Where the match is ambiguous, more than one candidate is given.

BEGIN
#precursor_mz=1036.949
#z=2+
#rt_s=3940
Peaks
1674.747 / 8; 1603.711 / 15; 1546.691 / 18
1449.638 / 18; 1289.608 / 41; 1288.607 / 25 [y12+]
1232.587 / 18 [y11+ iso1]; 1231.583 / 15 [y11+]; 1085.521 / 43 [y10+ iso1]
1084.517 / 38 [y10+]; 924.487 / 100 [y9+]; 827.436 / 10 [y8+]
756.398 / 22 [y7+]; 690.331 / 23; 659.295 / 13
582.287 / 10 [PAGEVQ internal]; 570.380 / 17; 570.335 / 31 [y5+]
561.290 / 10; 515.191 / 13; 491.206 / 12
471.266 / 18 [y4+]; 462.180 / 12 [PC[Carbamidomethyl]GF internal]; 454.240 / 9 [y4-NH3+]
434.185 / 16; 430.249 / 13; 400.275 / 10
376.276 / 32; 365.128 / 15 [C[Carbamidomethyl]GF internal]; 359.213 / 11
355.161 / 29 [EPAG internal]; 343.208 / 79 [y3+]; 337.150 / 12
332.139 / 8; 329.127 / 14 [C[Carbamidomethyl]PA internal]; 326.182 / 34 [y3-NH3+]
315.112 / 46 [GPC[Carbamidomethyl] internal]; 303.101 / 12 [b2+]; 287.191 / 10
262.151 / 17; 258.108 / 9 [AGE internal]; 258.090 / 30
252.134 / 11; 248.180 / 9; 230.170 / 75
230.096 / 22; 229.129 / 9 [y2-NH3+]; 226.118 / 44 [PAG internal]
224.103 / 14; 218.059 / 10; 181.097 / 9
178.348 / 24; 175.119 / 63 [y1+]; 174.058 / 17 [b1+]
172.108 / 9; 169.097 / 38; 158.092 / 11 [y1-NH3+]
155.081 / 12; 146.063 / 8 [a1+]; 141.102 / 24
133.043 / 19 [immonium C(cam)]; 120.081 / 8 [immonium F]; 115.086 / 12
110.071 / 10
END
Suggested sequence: [Acetyl]-MEPAGPC[Carbamidomethyl]GFC[Carbamidomethyl]PAGEVQPAR (99%)
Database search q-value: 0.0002 | Protein: Zinc finger HIT domain-containing protein 2 (ZNHIT2, Q9UHR6) | Location: 1-19 | Protein's organism: Homo sapiens | Order not shown by the fragments: P3-C7, G13-E14, P17-A18

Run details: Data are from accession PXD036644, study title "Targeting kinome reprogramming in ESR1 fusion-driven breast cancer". The study covers Homo sapiens and Mus musculus. Cryo-pulverized tumors lysed in 8M urea, LysC/trypsin digested, TMT11 labelled, high-pH RP fractionated (96 to 25 fractions); Fe-NTA phosphopeptide enrichment; Easy-nLC 1200 with Orbitrap Fusion Lumos, HCD. Recorded for this sample: material: patient-derived xenograft tumor; clinical group: ER-positive breast cancer; fraction: 05. Cleavage enzyme: trypsin. For these spectra the fragmentation method was HCD.